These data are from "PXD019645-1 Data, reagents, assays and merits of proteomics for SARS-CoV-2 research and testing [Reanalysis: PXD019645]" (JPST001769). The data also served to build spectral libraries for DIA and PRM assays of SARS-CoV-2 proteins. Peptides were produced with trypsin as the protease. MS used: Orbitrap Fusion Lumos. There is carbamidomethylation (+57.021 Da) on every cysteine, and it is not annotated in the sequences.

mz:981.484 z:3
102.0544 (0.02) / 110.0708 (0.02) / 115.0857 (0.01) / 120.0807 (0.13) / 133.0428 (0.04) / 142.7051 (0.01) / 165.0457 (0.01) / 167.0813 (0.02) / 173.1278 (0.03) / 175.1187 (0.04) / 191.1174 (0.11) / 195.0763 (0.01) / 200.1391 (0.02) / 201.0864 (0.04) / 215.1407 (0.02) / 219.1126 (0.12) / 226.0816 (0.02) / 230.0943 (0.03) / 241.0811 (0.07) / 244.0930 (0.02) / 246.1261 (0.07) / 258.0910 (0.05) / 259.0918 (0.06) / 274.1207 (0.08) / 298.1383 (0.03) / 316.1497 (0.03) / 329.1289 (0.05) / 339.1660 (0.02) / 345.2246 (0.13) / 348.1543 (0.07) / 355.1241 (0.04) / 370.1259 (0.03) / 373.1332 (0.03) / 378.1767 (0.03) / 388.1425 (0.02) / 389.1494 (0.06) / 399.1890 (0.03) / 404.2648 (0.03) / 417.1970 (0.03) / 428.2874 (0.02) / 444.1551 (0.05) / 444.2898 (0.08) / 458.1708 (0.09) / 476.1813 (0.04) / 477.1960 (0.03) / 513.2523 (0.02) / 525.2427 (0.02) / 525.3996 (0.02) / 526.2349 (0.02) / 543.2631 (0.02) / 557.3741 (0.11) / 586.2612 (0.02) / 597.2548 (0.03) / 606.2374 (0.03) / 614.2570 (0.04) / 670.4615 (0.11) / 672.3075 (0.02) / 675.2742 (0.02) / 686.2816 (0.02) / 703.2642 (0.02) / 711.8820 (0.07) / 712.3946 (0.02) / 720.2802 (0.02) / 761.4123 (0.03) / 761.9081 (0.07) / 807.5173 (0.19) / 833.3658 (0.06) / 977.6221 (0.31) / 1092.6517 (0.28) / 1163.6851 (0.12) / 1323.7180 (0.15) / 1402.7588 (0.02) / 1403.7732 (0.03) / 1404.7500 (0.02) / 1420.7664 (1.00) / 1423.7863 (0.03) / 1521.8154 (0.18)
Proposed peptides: {"FAEEENLCIDSITPCADGIHLLVGLR": "confident, 99%"}
PTMs: only the fixed ones
Formula: C127H204N34O42S2
Calculated monoisotopic mass: 2941.4314 Da
Share of listed intensity explained: 84%
Cleavages seen: 18 of 25
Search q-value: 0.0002
Residues whose order the peaks leave open: F1-A2, C8-I12, G18-I19, G24-L25
What each peak is: 175.12 -> y1, 345.22 -> y3, 444.29 -> y4, 557.37 -> y5, 670.46 -> y6, 807.52 -> y7, 404.26 -> y7++, 977.62 -> y9, 1092.65 -> y10, 1163.69 -> y11, 1323.72 -> y12, 1420.77 -> y13, 1521.82 -> y14, 761.41 -> y14++, 219.11 -> b2, 348.15 -> b3, 477.20 -> b4, 606.24 -> b5, 720.28 -> b6, 833.37 -> b7, 1402.76 -> y13-H2O, 191.12 -> a2, 201.09 -> internal AE, 226.08 -> internal EN-H2O, 230.09 -> internal PC-CO, 241.08 -> internal EE-H2O, 244.09 -> internal EN, 246.13 -> internal LC-CO, 258.09 -> internal PC, 259.09 -> internal EE, 274.12 -> internal LC, 298.14 -> internal IDS-H2O, 316.15 -> internal IDS, 329.13 -> internal PCA, 355.12 -> internal EEN-H2O, 373.13 -> internal EEN, 389.15 -> internal CID, 417.20 -> internal DSIT, 444.16 -> internal PCAD, 476.18 -> internal CIDS, 614.26 -> internal PCADGI, 102.05 -> imm(E), 110.07 -> imm(H), 120.08 -> imm(F), 133.04 -> imm(C(cam)), 1403.77 -> y13-H2O isotope